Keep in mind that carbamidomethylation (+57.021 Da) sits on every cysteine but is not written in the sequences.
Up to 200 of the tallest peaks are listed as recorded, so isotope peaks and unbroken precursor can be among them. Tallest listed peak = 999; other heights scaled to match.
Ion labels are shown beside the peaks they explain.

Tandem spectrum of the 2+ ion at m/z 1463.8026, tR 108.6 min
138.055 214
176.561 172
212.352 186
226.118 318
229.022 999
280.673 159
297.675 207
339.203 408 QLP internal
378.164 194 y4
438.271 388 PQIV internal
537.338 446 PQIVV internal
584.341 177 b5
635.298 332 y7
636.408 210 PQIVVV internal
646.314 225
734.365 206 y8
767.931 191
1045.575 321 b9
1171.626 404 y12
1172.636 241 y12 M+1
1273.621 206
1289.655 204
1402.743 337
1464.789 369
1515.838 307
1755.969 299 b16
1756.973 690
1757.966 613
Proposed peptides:
* KLQDVFNTVGADIIQLPQIVVVGTQSSG (prob. 60%)
* something unlisted (prob. 40%)

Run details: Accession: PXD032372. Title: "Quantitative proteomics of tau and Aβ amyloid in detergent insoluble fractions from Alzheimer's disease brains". Sample origin: Homo sapiens. Sample conditions: material: frontal cortex; clinical group: Alzheimer's disease. enzyme=Lys-N. Tandem mass spectra were obtained on Orbitrap Eclipse by means of HCD fragmentation.